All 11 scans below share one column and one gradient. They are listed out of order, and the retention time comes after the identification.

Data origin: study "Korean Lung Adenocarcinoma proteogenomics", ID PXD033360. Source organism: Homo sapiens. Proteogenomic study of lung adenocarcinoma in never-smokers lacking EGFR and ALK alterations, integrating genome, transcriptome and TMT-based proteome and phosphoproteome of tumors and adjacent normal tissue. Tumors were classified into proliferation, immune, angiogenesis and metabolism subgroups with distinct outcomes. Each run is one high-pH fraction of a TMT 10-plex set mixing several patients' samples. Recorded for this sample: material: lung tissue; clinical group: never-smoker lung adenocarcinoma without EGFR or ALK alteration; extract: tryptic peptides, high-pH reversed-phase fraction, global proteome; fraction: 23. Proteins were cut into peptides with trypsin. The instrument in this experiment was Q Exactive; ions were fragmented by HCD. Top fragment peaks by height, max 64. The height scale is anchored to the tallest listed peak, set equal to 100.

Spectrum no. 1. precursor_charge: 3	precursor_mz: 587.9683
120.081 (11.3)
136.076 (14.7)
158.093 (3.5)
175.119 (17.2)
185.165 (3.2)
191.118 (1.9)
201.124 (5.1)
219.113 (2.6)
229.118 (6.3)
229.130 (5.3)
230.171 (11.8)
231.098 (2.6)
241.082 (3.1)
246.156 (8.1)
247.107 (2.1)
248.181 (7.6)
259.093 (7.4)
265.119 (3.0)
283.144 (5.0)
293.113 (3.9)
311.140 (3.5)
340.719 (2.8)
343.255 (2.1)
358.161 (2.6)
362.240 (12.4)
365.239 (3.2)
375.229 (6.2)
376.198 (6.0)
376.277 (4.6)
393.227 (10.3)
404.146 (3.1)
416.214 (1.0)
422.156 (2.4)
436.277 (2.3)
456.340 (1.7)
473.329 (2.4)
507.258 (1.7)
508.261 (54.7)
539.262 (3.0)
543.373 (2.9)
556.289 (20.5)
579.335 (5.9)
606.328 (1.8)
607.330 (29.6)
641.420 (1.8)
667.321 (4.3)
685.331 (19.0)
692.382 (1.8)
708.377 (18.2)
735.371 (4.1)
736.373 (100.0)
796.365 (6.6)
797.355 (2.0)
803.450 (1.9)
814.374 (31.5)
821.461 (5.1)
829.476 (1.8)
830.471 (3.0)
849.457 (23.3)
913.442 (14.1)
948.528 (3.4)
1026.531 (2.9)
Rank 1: [TMT6plex]-YDVEIVEEYFAR (confidence 99%)
Peak identities: 120.081: imm(F), 136.076: imm(Y), 158.093: y1-NH3, 175.119: y1, 191.118: internal-FA-CO, 201.124: internal-VE-CO, 219.113: internal-FA, 229.118: internal-VE, 229.130: y2-NH3, 230.171: whole tag, 231.098: internal-EE-CO, 241.082: internal-EE-H2O, 246.156: y2, 259.093: internal-EE, 265.119: internal-EY-CO, 283.144: internal-YF-CO, 293.113: internal-EY, 311.140: internal-YF, 358.161: internal-VEE, 365.239: a1, 376.198: y3-NH3, 404.146: internal-EEY-H2O, 422.156: internal-EEY, 508.261: b2, 539.262: y4-NH3, 556.289: y4, 579.335: a3, 607.330: b3, 667.321: y5-H2O, 685.331: y5, 708.377: a4, 736.373: b4, 796.365: y6-H2O, 797.355: y6-NH3, 814.374: y6, 821.461: a5, 849.457: b5, 913.442: y7, 948.528: b6, 1026.531: y8
RT (min): 173.0

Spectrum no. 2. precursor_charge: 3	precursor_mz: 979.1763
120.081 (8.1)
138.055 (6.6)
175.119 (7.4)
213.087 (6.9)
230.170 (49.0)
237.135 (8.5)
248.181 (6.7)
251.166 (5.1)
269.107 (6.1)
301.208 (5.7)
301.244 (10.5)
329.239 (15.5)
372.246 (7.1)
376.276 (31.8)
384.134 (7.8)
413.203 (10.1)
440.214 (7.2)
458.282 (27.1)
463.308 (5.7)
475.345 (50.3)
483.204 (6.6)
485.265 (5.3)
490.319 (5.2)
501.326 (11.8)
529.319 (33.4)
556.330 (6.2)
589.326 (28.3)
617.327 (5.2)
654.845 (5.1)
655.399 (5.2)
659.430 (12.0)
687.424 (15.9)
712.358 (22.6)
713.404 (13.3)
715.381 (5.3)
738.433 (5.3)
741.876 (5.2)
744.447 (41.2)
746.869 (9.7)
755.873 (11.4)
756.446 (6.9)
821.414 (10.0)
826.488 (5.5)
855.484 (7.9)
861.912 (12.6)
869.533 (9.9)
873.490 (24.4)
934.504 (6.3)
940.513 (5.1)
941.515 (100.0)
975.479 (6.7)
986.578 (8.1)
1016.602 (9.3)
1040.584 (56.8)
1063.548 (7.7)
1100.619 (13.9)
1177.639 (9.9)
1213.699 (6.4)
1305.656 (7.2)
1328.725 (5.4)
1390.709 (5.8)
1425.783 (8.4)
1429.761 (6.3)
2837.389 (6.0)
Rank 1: [TMT6plex]-VEAPSLDVHMDSPDINIEGPDVK[TMT6plex] (confidence 99%)
Peak identities: 213.087: internal-PD, 230.170: whole tag, 237.135: internal-VH, 269.107: internal-HM, 301.244: a1, 329.239: b1, 376.276: y1, 384.134: internal-HMD, 413.203: internal-PSLD, 440.214: internal-PDIN, 458.282: b2, 475.345: y2, 483.204: internal-DVHM, 501.326: a3, 529.319: b3, 589.326: b9++, 654.845: b10++, 687.424: y4, 712.358: b11++, 713.404: b5, 744.447: y5, 746.869: b12-H2O++, 755.873: b12++, 826.488: b6, 855.484: y6-H2O, 861.912: b14++, 873.490: y6, 941.515: b7, 975.479: b16++, 986.578: y7, 1040.584: b8, 1100.619: y8, 1177.639: b9, 1213.699: y9, 1328.725: y10, 1425.783: y11
RT (min): 157.6

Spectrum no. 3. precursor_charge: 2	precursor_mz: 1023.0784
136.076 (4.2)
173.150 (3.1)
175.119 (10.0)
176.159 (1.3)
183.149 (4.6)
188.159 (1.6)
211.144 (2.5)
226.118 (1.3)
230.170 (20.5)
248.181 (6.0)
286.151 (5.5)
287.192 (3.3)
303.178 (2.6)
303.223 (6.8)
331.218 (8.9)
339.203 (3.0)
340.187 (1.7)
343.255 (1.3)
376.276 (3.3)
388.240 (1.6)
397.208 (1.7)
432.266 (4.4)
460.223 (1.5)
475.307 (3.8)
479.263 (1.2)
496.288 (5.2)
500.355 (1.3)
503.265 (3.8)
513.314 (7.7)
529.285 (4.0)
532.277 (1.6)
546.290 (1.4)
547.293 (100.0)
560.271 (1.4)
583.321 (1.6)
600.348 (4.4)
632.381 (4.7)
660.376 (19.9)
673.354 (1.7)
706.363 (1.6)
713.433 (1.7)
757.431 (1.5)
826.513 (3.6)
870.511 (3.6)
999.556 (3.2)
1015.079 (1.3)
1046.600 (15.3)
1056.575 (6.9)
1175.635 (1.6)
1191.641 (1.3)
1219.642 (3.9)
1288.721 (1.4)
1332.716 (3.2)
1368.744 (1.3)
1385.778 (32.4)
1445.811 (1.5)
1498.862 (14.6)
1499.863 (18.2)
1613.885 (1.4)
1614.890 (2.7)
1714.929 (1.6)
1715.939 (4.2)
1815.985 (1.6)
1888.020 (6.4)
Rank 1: [TMT6plex]-TTDIPLEGYLLSPIQR (confidence 99%)
Peak identities: 136.076: imm(Y), 175.119: y1, 183.149: internal-IP-CO, 211.144: internal-IP, 230.170: whole tag, 286.151: y2-NH3, 303.178: y2, 303.223: a1, 331.218: b1, 339.203: internal-PIQ, 340.187: internal-PLE, 397.208: internal-PLEG, 432.266: b2, 496.288: y4-NH3, 513.314: y4, 529.285: b3-H2O, 547.293: b3, 560.271: internal-PLEGY, 583.321: y5-NH3, 600.348: y5, 632.381: a4, 660.376: b4, 673.354: internal-PLEGYL, 713.433: y6, 757.431: b5, 826.513: y7, 870.511: b6, 999.556: b7, 1046.600: y9, 1056.575: b8, 1175.635: y10, 1191.641: a9, 1219.642: b9, 1288.721: y11, 1332.716: b10, 1368.744: y12-NH3, 1385.778: y12, 1445.811: b11, 1498.862: y13, 1499.863: y13 iso1, 1613.885: y14, 1714.929: y15
RT (min): 171.7

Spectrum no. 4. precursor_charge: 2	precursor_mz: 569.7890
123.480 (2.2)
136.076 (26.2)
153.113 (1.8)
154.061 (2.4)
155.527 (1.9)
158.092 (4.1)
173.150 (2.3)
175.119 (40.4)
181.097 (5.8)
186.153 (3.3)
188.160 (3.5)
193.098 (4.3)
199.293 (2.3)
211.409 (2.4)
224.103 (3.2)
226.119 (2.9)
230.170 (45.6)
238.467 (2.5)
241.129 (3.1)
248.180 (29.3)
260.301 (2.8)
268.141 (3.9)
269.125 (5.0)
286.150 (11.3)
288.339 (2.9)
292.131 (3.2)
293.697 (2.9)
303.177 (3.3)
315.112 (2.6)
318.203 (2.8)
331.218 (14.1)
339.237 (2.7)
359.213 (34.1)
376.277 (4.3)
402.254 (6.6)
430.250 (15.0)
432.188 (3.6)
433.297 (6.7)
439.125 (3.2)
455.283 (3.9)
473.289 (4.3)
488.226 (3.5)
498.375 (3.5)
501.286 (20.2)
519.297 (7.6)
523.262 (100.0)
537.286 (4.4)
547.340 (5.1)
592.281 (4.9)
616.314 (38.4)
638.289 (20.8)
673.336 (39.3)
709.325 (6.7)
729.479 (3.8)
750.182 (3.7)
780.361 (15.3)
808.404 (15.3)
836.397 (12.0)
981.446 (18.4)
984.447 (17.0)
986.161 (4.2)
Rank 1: [TMT6plex]-EAADGYQR (confidence 99%)
Peak identities: 136.076: imm(Y), 158.092: y1-NH3, 175.119: y1, 230.170: whole tag, 286.150: y2-NH3, 292.131: internal-YQ, 303.177: y2, 331.218: a1, 359.213: b1, 402.254: a2, 430.250: b2, 473.289: a3, 501.286: b3, 523.262: y4, 616.314: b4, 638.289: y5, 673.336: b5, 709.325: y6, 780.361: y7, 808.404: a6, 836.397: b6
RT (min): 75.5

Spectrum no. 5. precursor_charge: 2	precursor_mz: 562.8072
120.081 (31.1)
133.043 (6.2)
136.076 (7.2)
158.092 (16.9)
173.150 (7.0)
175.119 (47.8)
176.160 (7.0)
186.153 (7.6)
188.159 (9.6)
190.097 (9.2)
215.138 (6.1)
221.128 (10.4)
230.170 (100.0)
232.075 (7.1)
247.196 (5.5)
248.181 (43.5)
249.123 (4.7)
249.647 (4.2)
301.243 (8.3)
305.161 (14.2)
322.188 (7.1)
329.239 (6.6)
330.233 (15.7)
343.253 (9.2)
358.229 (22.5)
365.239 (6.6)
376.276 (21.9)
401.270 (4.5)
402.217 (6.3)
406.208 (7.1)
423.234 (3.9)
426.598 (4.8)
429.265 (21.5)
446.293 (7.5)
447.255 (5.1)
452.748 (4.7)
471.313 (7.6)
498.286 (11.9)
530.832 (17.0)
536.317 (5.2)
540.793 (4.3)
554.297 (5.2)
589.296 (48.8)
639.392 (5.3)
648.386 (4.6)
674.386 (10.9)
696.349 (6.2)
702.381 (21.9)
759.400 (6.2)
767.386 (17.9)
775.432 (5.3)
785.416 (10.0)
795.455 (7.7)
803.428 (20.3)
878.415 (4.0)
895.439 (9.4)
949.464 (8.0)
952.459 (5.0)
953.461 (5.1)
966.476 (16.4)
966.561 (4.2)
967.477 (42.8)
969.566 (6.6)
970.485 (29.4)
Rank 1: [TMT6plex]-QAC[Carbamidomethyl]LTFR (confidence 99%)
Peak identities: 120.081: imm(F), 133.043: imm(C(cam)), 158.092: y1-NH3, 175.119: y1, 230.170: whole tag, 305.161: y2-NH3, 322.188: y2, 330.233: a1, 358.229: b1, 401.270: a2, 406.208: y3-NH3, 423.234: y3, 429.265: b2, 536.317: y4, 554.297: parent-NH3++, 589.296: b3, 674.386: a4, 696.349: y5, 702.381: b4, 767.386: y6, 775.432: a5, 785.416: b5-H2O, 803.428: b5
RT (min): 114.7

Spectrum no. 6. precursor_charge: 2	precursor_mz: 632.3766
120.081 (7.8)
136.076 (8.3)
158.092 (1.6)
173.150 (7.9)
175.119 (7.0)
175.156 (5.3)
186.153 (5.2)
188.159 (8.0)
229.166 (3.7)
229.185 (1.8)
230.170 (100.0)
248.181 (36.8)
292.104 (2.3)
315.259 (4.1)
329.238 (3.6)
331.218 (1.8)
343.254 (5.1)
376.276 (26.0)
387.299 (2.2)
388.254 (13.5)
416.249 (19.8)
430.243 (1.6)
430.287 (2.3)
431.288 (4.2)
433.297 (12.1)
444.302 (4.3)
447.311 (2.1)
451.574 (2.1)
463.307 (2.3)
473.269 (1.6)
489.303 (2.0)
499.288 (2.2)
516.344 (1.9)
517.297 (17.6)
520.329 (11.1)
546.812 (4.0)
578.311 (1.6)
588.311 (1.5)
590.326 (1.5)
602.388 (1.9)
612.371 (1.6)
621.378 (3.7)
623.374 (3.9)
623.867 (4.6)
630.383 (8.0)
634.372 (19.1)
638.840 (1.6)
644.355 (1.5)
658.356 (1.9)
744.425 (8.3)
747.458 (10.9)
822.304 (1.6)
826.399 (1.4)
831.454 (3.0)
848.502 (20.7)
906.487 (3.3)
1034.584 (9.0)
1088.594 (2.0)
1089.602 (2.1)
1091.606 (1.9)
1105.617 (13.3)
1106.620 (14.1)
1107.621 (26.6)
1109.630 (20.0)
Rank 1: [TMT6plex]-WTLNSGK[TMT6plex] (confidence 99%)
Peak identities: 230.170: whole tag, 376.276: y1, 388.254: a1, 416.249: b1, 433.297: y2, 489.303: a2, 499.288: b2-H2O, 517.297: b2, 520.329: y3, 602.388: a3, 612.371: b3-H2O, 623.374: parent-H2O++, 623.867: parent-NH3++, 630.383: b3, 634.372: y4, 744.425: b4, 747.458: y5, 831.454: b5, 848.502: y6
RT (min): 131.1

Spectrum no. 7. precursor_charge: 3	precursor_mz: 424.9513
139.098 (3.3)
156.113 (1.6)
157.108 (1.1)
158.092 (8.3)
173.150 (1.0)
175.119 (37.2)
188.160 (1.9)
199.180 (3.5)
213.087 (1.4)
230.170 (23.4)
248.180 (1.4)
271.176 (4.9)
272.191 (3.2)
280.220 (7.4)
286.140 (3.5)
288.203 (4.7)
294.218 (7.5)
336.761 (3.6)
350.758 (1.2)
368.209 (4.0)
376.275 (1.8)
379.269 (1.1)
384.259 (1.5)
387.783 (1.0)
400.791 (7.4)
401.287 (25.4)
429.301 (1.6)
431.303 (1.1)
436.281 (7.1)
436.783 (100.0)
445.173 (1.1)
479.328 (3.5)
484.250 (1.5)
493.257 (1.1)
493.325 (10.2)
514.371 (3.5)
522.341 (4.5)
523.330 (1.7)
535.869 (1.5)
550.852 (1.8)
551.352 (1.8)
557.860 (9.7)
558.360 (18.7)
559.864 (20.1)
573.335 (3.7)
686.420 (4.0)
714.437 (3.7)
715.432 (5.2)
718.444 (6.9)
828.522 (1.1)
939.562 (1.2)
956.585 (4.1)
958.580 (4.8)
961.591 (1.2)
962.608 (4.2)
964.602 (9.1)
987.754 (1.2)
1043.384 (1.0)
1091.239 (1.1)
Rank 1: [TMT6plex]-K[TMT6plex]IGDILR (confidence 99%)
Peak identities: 157.108: y1-H2O, 158.092: y1-NH3, 175.119: y1, 230.170: whole tag, 271.176: y2-NH3, 286.140: internal-IGD, 288.203: y2, 294.218: b1++, 350.758: b2++, 379.269: b3++, 384.259: y3-NH3, 401.287: y3, 436.783: b4++, 493.325: b5++, 573.335: y5, 686.420: y6
RT (min): 122.0

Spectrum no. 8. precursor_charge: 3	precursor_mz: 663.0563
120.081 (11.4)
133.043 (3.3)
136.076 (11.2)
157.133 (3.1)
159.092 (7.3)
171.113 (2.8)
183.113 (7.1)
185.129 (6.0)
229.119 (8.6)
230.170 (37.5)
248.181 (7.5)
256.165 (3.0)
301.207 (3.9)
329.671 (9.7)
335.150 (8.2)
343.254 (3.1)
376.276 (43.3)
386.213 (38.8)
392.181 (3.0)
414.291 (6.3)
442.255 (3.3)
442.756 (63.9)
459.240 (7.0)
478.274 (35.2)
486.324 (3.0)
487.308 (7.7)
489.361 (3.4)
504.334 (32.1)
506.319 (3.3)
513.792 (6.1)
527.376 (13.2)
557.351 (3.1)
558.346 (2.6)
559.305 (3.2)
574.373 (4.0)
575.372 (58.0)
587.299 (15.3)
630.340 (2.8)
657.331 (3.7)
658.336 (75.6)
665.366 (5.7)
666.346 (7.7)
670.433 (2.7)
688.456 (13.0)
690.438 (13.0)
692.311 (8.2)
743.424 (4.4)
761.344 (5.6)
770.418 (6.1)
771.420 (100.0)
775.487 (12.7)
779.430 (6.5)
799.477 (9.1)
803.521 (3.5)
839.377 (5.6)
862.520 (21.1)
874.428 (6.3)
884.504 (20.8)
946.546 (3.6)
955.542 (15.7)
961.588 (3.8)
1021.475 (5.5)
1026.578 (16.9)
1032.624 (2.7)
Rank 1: [TMT6plex]-NDGAAILAAVSSIAQK[TMT6plex] (confidence 99%)
Peak identities: 157.133: internal-AI-CO, 171.113: internal-AV, 185.129: internal-AI, 230.170: whole tag, 256.165: internal-AAI, 376.276: y1, 459.240: b2, 486.324: y2-H2O, 487.308: y2-NH3, 504.334: y2, 558.346: y3-NH3, 559.305: a4, 575.372: y3, 587.299: b4, 630.340: a5, 658.336: b5, 688.456: y4, 743.424: a6, 771.420: b6, 775.487: y5, 862.520: y6, 884.504: b7, 955.542: b8, 961.588: y7, 1026.578: b9, 1032.624: y8
RT (min): 174.1

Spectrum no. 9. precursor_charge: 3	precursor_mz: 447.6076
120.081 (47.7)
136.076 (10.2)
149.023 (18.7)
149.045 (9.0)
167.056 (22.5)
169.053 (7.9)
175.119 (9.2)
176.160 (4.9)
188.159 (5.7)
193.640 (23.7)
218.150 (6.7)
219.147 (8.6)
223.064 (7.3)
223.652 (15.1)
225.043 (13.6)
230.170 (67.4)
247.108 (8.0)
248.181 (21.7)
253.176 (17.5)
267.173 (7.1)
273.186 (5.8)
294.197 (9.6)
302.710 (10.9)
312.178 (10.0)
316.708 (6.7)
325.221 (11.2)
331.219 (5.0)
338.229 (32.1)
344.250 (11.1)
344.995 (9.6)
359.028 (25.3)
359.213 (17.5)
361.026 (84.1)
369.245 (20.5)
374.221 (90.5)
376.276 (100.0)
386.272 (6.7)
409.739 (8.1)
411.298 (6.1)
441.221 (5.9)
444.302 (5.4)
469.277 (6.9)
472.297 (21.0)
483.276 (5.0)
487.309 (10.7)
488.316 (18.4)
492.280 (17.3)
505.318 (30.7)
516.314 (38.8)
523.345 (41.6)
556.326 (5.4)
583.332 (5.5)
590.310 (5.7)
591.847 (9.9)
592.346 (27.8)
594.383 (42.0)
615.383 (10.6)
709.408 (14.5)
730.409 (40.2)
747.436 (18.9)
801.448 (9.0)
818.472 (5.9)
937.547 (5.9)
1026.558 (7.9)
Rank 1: [TMT6plex]-RFVDAFK[TMT6plex] (confidence 99%)
Peak identities: 120.081: imm(F), 193.640: b1++, 230.170: whole tag, 267.173: b2++, 316.708: b3++, 374.221: b4++, 376.276: y1, 386.272: b1, 409.739: b5++, 483.276: b6++, 516.314: b2-NH3, 523.345: y2, 594.383: y3, 615.383: b3-NH3, 709.408: y4, 730.409: b4-NH3, 747.436: b4, 801.448: b5-NH3, 818.472: b5
RT (min): 126.2

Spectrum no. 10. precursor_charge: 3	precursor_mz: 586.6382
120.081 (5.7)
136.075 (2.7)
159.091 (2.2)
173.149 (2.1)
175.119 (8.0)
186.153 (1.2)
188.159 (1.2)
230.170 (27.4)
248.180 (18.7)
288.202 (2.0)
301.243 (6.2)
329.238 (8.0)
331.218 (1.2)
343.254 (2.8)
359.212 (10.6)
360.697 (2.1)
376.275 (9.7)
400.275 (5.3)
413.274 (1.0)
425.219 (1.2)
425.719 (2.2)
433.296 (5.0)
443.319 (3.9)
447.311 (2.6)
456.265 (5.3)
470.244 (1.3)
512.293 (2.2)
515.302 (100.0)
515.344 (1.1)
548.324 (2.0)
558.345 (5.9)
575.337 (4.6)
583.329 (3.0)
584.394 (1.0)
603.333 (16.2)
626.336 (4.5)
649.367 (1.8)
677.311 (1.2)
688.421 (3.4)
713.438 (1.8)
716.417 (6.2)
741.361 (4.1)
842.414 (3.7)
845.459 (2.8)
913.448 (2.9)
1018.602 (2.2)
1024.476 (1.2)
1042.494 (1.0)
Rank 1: [TMT6plex]-EPFLEATDNSHLR (confidence 99%)
Peak identities: 120.081: imm(F), 175.119: y1, 230.170: whole tag, 288.202: y2, 331.218: a1, 359.212: b1, 456.265: b2, 512.293: y4, 575.337: a3, 603.333: b3, 626.336: y5, 688.421: a4, 716.417: b4, 741.361: y6, 842.414: y7, 845.459: b5, 913.448: y8, 1024.476: y9-H2O, 1042.494: y9
RT (min): 125.4

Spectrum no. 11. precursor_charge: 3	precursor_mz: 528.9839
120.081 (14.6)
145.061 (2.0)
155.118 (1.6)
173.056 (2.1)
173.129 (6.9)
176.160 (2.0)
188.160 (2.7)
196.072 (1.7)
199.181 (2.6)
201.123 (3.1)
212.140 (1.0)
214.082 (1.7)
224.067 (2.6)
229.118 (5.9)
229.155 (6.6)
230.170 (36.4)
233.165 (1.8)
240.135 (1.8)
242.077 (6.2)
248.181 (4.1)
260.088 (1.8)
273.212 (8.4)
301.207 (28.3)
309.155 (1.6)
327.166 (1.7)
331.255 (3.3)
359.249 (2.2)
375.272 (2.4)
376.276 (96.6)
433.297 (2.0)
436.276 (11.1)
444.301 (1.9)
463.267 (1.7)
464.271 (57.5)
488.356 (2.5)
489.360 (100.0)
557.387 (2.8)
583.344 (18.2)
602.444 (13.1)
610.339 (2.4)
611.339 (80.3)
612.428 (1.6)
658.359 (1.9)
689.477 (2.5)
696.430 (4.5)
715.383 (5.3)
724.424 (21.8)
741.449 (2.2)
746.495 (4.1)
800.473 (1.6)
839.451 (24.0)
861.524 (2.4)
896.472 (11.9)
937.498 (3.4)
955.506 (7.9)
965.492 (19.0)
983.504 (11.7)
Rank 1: [TMT6plex]-AYFLDGSLLK[TMT6plex] (confidence 99%)
Peak identities: 120.081: imm(F), 145.061: internal-GS, 173.056: internal-DG, 173.129: internal-SL-CO, 201.123: internal-SL, 229.118: internal-LD, 230.170: whole tag, 242.077: internal-DGS-H2O, 260.088: internal-DGS, 273.212: a1, 301.207: b1, 359.249: y1-NH3, 376.276: y1, 436.276: a2, 464.271: b2, 489.360: y2, 583.344: a3, 602.444: y3, 611.339: b3, 689.477: y4, 696.430: a4, 724.424: b4, 746.495: y5, 839.451: b5, 861.524: y6, 896.472: b6, 955.506: a7, 965.492: b7-H2O, 983.504: b7
RT (min): 166.9